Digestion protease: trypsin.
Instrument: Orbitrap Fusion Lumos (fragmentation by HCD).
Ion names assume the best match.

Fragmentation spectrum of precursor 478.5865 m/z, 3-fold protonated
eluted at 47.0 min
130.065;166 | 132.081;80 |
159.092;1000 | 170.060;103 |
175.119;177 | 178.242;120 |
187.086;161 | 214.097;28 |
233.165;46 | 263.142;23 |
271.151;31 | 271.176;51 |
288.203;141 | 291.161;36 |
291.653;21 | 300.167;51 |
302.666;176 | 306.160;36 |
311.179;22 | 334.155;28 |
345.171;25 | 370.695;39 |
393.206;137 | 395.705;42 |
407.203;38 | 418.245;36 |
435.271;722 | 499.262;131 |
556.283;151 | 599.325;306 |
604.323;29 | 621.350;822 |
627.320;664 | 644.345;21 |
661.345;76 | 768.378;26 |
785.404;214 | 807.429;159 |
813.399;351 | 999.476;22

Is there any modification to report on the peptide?
None.

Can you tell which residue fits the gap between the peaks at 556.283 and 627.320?
A residue mass of 71.037, that of alanine (A), matches the observed gap of 71.037.

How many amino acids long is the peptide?
A total of 12 residues.

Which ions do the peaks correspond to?
175.119 -> y_1+, 288.203 -> y_2+, 435.271 -> y_3+, 621.350 -> y_4+, 311.179 -> y_4++, 807.429 -> y_5+, 271.151 -> b_3+, 499.262 -> b_5+, 556.283 -> b_6+, 627.320 -> b_7+, 813.399 -> b_8+, 407.203 -> b_8++, 999.476 -> b_9+, 271.176 -> y_2-NH3+, 418.245 -> y_3-NH3+, 604.323 -> y_4-NH3+, 302.666 -> y_4-NH3++, 395.705 -> y_5-NH3++, 599.325 -> a_7+, 785.404 -> a_8+, 306.160 -> internal WF-CO, 334.155 -> internal WF, 159.092 -> immonium W

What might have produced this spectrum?
* GGRLDGAWWFLR - 0.99

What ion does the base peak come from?
The ion at m/z 159.092 is immonium W, corresponding to the immonium ion of tryptophan.